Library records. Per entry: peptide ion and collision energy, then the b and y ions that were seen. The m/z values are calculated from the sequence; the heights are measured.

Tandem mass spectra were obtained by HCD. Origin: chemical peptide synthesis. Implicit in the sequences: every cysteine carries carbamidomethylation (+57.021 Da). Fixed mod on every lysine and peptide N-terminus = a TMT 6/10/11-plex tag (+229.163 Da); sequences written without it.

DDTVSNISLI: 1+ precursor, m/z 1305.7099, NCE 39
345.197 | 25.0 (b1)
460.224 | 100.0 (b2)
561.272 | 71.0 (b3)
660.340 | 37.0 (b4)
747.372 | 31.0 (b5)
861.415 | 52.0 (b6)
974.499 | 8.0 (b7)
1061.531 | 5.0 (b8)

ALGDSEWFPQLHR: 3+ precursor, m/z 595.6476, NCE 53
175.119 | 58.5 (y1)
301.207 | 76.8 (b1)
312.178 | 17.1 (y2)
325.690 | 2.4 (y5 2+)
414.291 | 32.9 (b2)
425.262 | 13.4 (y3)
471.313 | 19.5 (b3)
553.320 | 12.2 (y4)
586.340 | 100.0 (b4)
650.373 | 28.1 (y5)
673.372 | 24.4 (b5)
797.442 | 2.4 (y6)
802.414 | 13.4 (b6)

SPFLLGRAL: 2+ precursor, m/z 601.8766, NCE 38
132.102 | 9.0 (y1)
203.139 | 17.0 (y2)
317.202 | 100.0 (b1)
359.240 | 3.0 (y3)
414.255 | 2.0 (b2)
416.262 | 11.0 (y4)
443.779 | 3.0 (y8 2+)
500.811 | 56.0 (b7 2+)
529.346 | 11.0 (y5)
536.329 | 10.0 (b8 2+)
561.323 | 35.0 (b3)
642.430 | 10.0 (y6)
674.407 | 52.0 (b4)
787.492 | 15.0 (b5)
789.498 | 6.0 (y7)
844.513 | 8.0 (b6)
886.551 | 56.0 (y8)

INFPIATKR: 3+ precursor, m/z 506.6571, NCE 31
175.119 | 46.0 (y1)
266.692 | 3.0 (y2 2+)
317.216 | 5.0 (y3 2+)
343.254 | 18.0 (b1)
352.734 | 5.0 (y4 2+)
457.297 | 36.0 (b2)
457.803 | 18.0 (y6 2+)
531.337 | 14.0 (y7 2+)
588.359 | 54.0 (y8 2+)
604.366 | 100.0 (b3)
633.424 | 3.0 (y3)
672.426 | 66.0 (b8 2+)
701.418 | 2.0 (b4)
704.462 | 9.0 (y4)
814.502 | 15.0 (b5)
817.546 | 4.0 (y5)
885.540 | 7.0 (b6)
914.598 | 14.0 (y6)
986.587 | 2.0 (b7)
1061.667 | 1.0 (y7)
1175.710 | 3.0 (y8)

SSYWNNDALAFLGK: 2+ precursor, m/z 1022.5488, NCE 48
317.202 | 68.0 (b1)
376.276 | 14.0 (y1)
404.234 | 100.0 (b2)
433.297 | 44.0 (y2)
546.381 | 17.0 (y3)
567.298 | 57.0 (b3)
693.450 | 9.0 (y4)
753.377 | 14.0 (b4)
764.487 | 7.0 (y5)
867.420 | 10.0 (b5)
877.571 | 2.0 (y6)
948.608 | 2.0 (y7)
981.463 | 4.0 (b6)
1096.490 | 21.0 (b7)
1167.527 | 5.0 (b8)
1280.611 | 2.0 (b9)

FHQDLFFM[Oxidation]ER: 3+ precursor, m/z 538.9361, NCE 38
175.119 | 10.0 (y1)
257.652 | 9.0 (b2 2+)
304.162 | 4.0 (y2)
321.682 | 17.0 (b3 2+)
377.239 | 27.0 (b1)
379.195 | 100.0 (b4 2+)
435.737 | 8.0 (b5 2+)
451.197 | 4.0 (y3)
509.271 | 2.0 (b6 2+)
514.298 | 33.0 (b2)
598.265 | 10.0 (y4)
642.356 | 1.0 (b3)
745.334 | 8.0 (y5)
757.383 | 7.0 (b4)
858.418 | 2.0 (y6)
870.467 | 2.0 (b5)
973.445 | 2.0 (y7)

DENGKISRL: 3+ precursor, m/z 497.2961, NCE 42
132.102 | 5.0 (y1)
288.203 | 5.0 (y2)
345.197 | 43.0 (b1)
375.235 | 12.0 (y3)
451.803 | 7.0 (y6 2+)
474.240 | 41.0 (b2)
501.785 | 100.0 (b5 2+)
508.824 | 11.0 (y7 2+)
558.327 | 23.0 (b6 2+)
573.346 | 30.0 (y8 2+)
601.843 | 34.0 (b7 2+)
645.304 | 10.0 (b4)

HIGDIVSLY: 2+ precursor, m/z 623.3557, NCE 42
182.081 | 5.0 (y1)
295.165 | 2.0 (y2)
326.684 | 55.0 (b4 2+)
367.229 | 25.0 (b1)
383.226 | 5.0 (b5 2+)
480.313 | 9.0 (b2)
537.335 | 5.0 (b3)
652.362 | 100.0 (b4)
765.446 | 20.0 (b5)
864.514 | 4.0 (b6)
951.546 | 1.0 (b7)

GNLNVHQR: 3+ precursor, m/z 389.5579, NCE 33
175.119 | 37.0 (y1)
220.622 | 29.0 (y3 2+)
270.156 | 9.0 (y4 2+)
287.192 | 6.0 (b1)
303.178 | 42.0 (y2)
401.235 | 100.0 (b2)
440.236 | 78.0 (y3)
514.319 | 57.0 (b3)
539.305 | 27.0 (y4)
628.362 | 66.0 (b4)
653.348 | 16.0 (y5)
727.430 | 7.0 (b5)

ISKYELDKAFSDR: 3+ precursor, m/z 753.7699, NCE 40
175.119 | 100.0 (y1)
290.146 | 6.0 (y2)
343.254 | 24.0 (b1)
377.178 | 6.0 (y3)
394.276 | 5.0 (b3 2+)
430.286 | 10.0 (b2)
475.807 | 3.0 (b4 2+)
476.774 | 25.0 (y6 2+)
524.246 | 7.0 (y4)
534.288 | 1.0 (y7 2+)
540.329 | 10.0 (b5 2+)
590.830 | 4.0 (y8 2+)
595.283 | 8.0 (y5)
596.871 | 2.0 (b6 2+)
654.384 | 18.0 (b7 2+)
787.544 | 4.0 (b3)
833.013 | 1.0 (b8 2+)
868.532 | 2.0 (b9 2+)
915.512 | 2.0 (y11 2+)
942.066 | 2.0 (b10 2+)
952.541 | 22.0 (y6)
959.028 | 4.0 (y12 2+)
985.582 | 2.0 (b11 2+)
1043.095 | 17.0 (b12 2+)
1067.568 | 2.0 (y7)
1079.650 | 5.0 (b5)
1180.652 | 3.0 (y8)
1307.761 | 9.0 (b7)
1309.695 | 3.0 (y9)
1472.758 | 1.0 (y10)

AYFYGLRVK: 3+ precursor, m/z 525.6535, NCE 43
301.207 | 50.0 (b1)
316.226 | 2.0 (y3 2+)
372.768 | 4.0 (y4 2+)
376.276 | 100.0 (y1)
401.279 | 6.0 (y5 2+)
464.271 | 80.0 (b2)
475.344 | 67.0 (y2)
482.811 | 6.0 (y6 2+)
550.808 | 17.0 (b7 2+)
556.345 | 9.0 (y7 2+)
611.339 | 77.0 (b3)
631.445 | 2.0 (y3)
637.877 | 20.0 (y8 2+)
774.402 | 18.0 (b4)
831.424 | 35.0 (b5)
944.508 | 7.0 (b6)
964.614 | 6.0 (y6)
1111.682 | 4.0 (y7)

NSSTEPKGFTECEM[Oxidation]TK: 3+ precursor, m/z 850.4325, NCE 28
344.213 | 20.0 (b1)
376.276 | 31.0 (y1)
431.245 | 14.0 (b2)
477.323 | 15.0 (y2)
518.277 | 11.0 (b3)
601.843 | 40.0 (b7 2+)
619.325 | 11.0 (b4)
624.359 | 16.0 (y3)
630.353 | 22.0 (b8 2+)
703.888 | 35.0 (b9 2+)
748.367 | 89.0 (b5)
753.401 | 7.0 (y4)
754.411 | 23.0 (b10 2+)
818.933 | 83.0 (b11 2+)
845.420 | 73.0 (b6)
898.948 | 16.0 (b12 2+)
901.465 | 100.0 (y11 2+)
913.432 | 19.0 (y5)
963.469 | 26.0 (b13 2+)
1016.510 | 8.0 (y13 2+)
1036.987 | 9.0 (b14 2+)
1060.026 | 7.0 (y14 2+)
1103.542 | 15.0 (y15 2+)

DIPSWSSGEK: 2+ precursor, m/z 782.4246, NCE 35
345.197 | 100.0 (b1)
376.276 | 18.0 (y1)
458.281 | 38.0 (b2)
505.318 | 3.0 (y2)
553.788 | 2.0 (y8 2+)
555.334 | 3.0 (b3)
562.340 | 9.0 (y3)
642.366 | 5.0 (b4)
649.372 | 10.0 (y4)
736.404 | 13.0 (y5)
828.445 | 2.0 (b5)
915.477 | 2.0 (b6)
922.483 | 4.0 (y6)
1009.515 | 3.0 (y7)
1106.568 | 20.0 (y8)
1188.573 | 1.0 (b9)
1219.652 | 2.0 (y9)